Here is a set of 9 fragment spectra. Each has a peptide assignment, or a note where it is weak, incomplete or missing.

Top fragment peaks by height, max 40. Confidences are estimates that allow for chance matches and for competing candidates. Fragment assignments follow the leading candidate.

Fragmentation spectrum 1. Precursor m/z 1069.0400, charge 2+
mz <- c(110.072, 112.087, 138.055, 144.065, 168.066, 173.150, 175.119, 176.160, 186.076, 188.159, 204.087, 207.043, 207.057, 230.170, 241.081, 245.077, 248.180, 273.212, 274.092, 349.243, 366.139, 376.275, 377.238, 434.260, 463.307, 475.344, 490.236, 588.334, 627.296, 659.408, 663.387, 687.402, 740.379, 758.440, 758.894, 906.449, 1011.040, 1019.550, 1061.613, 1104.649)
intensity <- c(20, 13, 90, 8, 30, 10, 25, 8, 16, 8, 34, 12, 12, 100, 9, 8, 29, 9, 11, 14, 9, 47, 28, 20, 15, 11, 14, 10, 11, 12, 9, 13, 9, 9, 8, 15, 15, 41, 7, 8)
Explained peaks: 175.119 y1; 490.236 y6; 627.296 y7; 740.379 y8; 377.238 b1; 434.260 b2; 588.334 b4; 687.402 b5; 758.440 b6; 1061.613 b8; 906.449 y10-H3PO4; 349.243 a1; 659.408 a5; 1019.550 prec-H3PO4 2+; 110.072 imm H; 112.087 imm R-NH3; 230.170 tag ion
Rank 1: [TMT6plex]-FGPGVAFRAPS[Phospho]IHGGSGGR selected as M+1
Assignment confidence: almost certain, 99%
Modifications: a TMT 6/10/11-plex tag on the N-terminus and phosphorylation on S11; Calculated monoisotopic mass: 2135.0629 Da; Explained intensity: 47%; Taxon: Homo sapiens; Neutral mass: 2136.065 Da (M+1 peak)

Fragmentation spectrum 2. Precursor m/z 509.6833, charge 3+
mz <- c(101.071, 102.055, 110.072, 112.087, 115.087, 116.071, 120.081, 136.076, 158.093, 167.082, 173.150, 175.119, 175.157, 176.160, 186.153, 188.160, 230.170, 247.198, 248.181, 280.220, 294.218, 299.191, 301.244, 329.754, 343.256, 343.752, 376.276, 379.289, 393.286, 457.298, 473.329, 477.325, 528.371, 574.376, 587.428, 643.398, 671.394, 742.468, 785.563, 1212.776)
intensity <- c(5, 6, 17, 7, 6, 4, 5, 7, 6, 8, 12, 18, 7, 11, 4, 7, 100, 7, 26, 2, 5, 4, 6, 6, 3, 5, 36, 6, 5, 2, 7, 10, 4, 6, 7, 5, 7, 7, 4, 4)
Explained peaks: 376.276 y1; 477.325 y2; 574.376 y3; 587.428 b1; 294.218 b1 2+; 112.087 imm R-NH3; 230.170 tag ion
Rank 1: [TMT6plex]-K[TMT6plex]RIPPTK[TMT6plex]
Assignment confidence: almost certain, 99%
Modifications: a TMT 6/10/11-plex tag on the N-terminus, a TMT 6/10/11-plex tag on K1 and a TMT 6/10/11-plex tag on K7; Calculated monoisotopic mass: 1526.0277 Da; Explained intensity: 42%; Taxon: Homo sapiens; Neutral mass: 1526.028 Da

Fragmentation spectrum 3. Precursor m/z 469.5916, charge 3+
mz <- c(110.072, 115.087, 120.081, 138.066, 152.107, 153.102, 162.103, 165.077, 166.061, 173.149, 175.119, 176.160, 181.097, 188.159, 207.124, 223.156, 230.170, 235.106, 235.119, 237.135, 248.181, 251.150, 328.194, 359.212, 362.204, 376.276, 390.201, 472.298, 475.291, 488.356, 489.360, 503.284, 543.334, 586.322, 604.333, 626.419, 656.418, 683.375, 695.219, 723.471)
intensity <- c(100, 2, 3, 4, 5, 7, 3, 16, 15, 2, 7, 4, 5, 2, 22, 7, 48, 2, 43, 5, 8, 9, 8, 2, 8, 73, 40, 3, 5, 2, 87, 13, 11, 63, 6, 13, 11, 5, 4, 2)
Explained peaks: 376.276 y1; 489.360 y2; 626.419 y3; 723.471 y4; 390.201 b1; 503.284 b2; 586.322 b3-H3PO4; 683.375 b4-H3PO4; 362.204 a1; 475.291 a2; 207.124 internal PH-CO; 223.156 internal HL-CO; 235.119 internal PH; 251.150 internal HL; 110.072 imm H; 230.170 tag ion
Rank 1: [TMT6plex]-C[Carbamidomethyl]LT[Phospho]PHLK[TMT6plex]
Assignment confidence: almost certain, 99%
Modifications: a TMT 6/10/11-plex tag on the N-terminus, carbamidomethylation on C1, phosphorylation on T3 and a TMT 6/10/11-plex tag on K7; Calculated monoisotopic mass: 1405.7559 Da; Explained intensity: 80%; Taxon: Homo sapiens; Neutral mass: 1405.753 Da

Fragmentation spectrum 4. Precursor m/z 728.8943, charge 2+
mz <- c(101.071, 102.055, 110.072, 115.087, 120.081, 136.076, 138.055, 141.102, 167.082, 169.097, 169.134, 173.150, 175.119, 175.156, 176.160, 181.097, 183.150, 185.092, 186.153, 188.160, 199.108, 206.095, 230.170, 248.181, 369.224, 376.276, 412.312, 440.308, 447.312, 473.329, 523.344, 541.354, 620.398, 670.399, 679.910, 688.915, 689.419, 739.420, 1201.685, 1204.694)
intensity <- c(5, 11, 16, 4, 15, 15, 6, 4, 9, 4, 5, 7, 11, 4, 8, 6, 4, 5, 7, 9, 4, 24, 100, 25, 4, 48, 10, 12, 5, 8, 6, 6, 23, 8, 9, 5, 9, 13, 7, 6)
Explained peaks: 376.276 y1; 523.344 y2; 620.398 y3; 440.308 b2; 541.354 b3; 670.399 b4; 689.419 y4-H3PO4; 739.420 b5-H3PO4; 412.312 a2; 679.910 prec-H3PO4 2+; 102.055 imm E; 120.081 imm F; 230.170 tag ion
Rank 1: [TMT6plex]-PLTES[Phospho]PFK[TMT6plex]
Assignment confidence: almost certain, 99%
Modifications: a TMT 6/10/11-plex tag on the N-terminus, phosphorylation on S5 and a TMT 6/10/11-plex tag on K8; Calculated monoisotopic mass: 1455.7780 Da; Explained intensity: 55%; Taxon: Homo sapiens; Neutral mass: 1455.774 Da

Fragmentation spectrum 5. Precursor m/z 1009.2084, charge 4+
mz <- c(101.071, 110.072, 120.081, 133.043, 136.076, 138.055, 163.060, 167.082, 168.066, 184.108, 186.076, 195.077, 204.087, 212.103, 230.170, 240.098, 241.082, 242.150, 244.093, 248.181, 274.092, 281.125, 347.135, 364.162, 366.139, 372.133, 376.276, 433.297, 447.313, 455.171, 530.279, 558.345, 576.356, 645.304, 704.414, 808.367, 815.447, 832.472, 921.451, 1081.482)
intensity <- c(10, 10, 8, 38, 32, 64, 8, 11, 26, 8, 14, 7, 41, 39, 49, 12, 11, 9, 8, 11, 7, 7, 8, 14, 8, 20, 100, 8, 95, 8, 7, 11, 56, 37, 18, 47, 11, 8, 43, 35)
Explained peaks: no assignments
Rank 1: not identified
Neutral mass: 4032.804 Da

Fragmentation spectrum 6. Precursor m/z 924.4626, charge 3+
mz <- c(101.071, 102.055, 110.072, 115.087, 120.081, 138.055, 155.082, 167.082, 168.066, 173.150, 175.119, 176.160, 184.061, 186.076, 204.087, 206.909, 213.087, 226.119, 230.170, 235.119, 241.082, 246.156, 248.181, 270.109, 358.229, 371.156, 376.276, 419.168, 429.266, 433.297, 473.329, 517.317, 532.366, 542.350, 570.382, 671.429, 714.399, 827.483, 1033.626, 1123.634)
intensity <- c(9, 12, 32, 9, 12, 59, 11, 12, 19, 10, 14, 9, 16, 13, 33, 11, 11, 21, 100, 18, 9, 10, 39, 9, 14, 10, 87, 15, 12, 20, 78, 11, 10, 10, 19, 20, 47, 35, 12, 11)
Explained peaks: no assignments
Rank 1: no reliable match
Neutral mass: 2770.366 Da

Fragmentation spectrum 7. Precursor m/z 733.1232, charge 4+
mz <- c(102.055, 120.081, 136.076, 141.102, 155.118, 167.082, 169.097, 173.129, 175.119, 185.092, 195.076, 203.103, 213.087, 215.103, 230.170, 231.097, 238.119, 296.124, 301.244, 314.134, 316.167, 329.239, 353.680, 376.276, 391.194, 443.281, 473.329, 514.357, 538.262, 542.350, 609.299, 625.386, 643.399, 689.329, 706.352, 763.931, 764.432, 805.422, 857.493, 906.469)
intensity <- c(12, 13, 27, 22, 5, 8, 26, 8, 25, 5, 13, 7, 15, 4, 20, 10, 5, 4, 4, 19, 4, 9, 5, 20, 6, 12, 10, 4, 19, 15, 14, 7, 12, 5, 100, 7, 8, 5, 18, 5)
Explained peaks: no assignments
Rank 1: unassigned
Neutral mass: 2928.464 Da

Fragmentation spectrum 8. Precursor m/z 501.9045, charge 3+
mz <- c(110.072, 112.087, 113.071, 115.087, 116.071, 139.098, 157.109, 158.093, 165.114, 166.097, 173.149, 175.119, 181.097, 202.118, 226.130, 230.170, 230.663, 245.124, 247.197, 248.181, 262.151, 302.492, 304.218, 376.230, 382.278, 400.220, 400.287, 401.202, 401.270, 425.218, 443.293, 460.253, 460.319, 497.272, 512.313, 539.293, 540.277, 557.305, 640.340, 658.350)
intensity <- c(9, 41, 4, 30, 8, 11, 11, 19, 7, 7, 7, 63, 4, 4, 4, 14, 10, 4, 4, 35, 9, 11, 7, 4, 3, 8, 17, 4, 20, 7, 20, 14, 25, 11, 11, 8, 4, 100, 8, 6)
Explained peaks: 175.119 y1; 262.151 y2; 460.253 y4; 557.305 y5; 443.293 b2; 157.109 y1-H2O; 158.093 y1-NH3; 245.124 y2-NH3; 539.293 y5-H2O; 540.277 y5-NH3; 640.340 y6-H3PO4; 512.313 b3-H3PO4; 425.218 b5-H3PO4 2+; 112.087 imm R-NH3; 230.170 tag ion
Rank 1: [TMT6plex]-GRS[Phospho]RT[Phospho]PPTSR
Assignment confidence: almost certain, 99%
Modifications: a TMT 6/10/11-plex tag on the N-terminus, phosphorylation on S3 and phosphorylation on T5; Calculated monoisotopic mass: 1502.6959 Da; Explained intensity: 57%; Taxon: Homo sapiens; Neutral mass: 1502.692 Da

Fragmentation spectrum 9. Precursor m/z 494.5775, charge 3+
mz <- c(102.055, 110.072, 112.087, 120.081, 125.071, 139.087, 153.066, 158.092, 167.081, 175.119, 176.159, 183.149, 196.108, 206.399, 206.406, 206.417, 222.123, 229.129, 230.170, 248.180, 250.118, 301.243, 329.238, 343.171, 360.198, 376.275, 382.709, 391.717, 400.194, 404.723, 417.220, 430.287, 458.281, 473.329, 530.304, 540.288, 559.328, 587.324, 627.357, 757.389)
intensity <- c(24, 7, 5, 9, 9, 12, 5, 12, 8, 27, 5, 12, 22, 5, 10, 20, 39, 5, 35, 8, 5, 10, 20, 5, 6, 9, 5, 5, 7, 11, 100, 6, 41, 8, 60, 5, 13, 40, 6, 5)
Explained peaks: 175.119 y1; 360.198 y3; 417.220 y4; 530.304 y5; 627.357 y6; 329.238 b1; 458.281 b2; 587.324 b3; 158.092 y1-NH3; 229.129 y2-NH3; 343.171 y3-NH3; 400.194 y4-NH3; 757.389 b5-H3PO4; 301.243 a1; 430.287 a2; 559.328 a3; 102.055 imm E; 112.087 imm R-NH3; 230.170 tag ion
Rank 1: [TMT6plex]-VEETS[Phospho]PLGNAR
Assignment confidence: highly likely, 90%
Alternative assignments: [TMT6plex]-VEET[Phospho]SPLGNAR - less likely, 5%
These differ only in where the modification sits.
Modifications: a TMT 6/10/11-plex tag on the N-terminus and phosphorylation on S5; Calculated monoisotopic mass: 1480.7126 Da; Explained intensity: 66%; Taxon: Homo sapiens; Neutral mass: 1480.711 Da

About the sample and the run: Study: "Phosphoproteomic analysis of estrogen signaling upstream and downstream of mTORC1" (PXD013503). Sample organism: Homo sapiens. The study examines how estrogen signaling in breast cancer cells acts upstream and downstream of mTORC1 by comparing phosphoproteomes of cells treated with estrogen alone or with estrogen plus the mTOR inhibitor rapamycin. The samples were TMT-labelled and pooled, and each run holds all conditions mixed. Data acquired on Q Exactive.